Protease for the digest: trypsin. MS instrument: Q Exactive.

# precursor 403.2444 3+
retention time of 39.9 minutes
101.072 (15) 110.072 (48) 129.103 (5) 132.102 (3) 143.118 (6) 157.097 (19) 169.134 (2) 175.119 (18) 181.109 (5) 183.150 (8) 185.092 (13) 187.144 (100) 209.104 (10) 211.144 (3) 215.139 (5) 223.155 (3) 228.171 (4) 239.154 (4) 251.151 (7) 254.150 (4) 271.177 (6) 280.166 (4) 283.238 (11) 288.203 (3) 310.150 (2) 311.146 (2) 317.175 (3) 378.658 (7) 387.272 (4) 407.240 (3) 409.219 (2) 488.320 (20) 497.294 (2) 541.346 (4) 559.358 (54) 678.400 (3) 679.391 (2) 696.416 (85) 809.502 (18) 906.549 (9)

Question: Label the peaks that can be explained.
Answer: y1 (175.119); y2 (288.203); y3 (387.272); y4 (488.320); y5 (559.358); y6 (696.416); y7 (809.502); y8 (906.549); y9^2 (497.294); b2 (215.139); y2-NH3 (271.177); y5-H2O (541.346); y6-H2O (678.400); y6-NH3 (679.391); a2 (187.144); int(SP-CO) (157.097); int(HA-CO) (181.109); int(PL-CO) (183.150); int(SP) (185.092); int(HA) (209.104); int(PL) (211.144); int(LH-CO) (223.155); int(LH) (251.151); int(HAT) (310.150); int(HATV) (409.219); immonium H (110.072)

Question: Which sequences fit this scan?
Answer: TISPLHATVLR - 99%

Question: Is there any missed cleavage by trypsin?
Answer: It has none.

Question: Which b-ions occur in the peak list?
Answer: b2.

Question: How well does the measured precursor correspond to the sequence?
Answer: +2.4 ppm, based on a calculated m/z of 403.2434.